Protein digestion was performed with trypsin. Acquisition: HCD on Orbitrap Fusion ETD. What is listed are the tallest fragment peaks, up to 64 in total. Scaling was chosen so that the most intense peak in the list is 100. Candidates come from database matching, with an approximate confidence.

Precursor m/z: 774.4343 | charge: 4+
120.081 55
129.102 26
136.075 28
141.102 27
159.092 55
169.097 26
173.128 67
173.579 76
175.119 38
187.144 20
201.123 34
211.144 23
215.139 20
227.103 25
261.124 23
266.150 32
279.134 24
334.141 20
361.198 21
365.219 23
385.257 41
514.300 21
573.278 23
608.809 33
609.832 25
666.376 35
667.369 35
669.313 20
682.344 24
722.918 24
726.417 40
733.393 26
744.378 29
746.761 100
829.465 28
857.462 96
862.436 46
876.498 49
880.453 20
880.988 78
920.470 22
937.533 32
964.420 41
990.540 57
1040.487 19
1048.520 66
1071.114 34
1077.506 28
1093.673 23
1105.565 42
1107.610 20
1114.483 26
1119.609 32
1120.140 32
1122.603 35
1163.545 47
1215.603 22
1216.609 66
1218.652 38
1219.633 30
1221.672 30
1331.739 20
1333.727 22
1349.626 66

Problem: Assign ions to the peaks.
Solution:
175.12 y1 +R
385.26 y3 +PI
514.30 y4 +E
876.50 y7 +PHK
990.54 y8 +N
1105.57 y9 +D
1218.65 y10 +L
609.83 y10++
1331.74 y11 +L
666.38 y11++
722.92 y12++ +L
880.99 y15++ +SQT
937.53 y16++ +I
1071.11 y19++ +PAV
746.76 y20+++ +P
1333.73 y24++
211.14 b2 +LP
726.42 b7
857.46 b8 +M
1122.60 b11 +PPA
1221.67 b12 +V
829.47 a8
141.10 internal PA-CO
169.10 internal PA
173.13 internal IS-CO
187.14 internal TL-CO
201.12 internal IS
215.14 internal TL
227.10 internal EP
266.15 internal PPA
365.22 internal PPAV
120.08 imm F

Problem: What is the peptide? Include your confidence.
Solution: LPAFSPLMPPAVISQTLLLDNPHKEPIR [firm, 99%]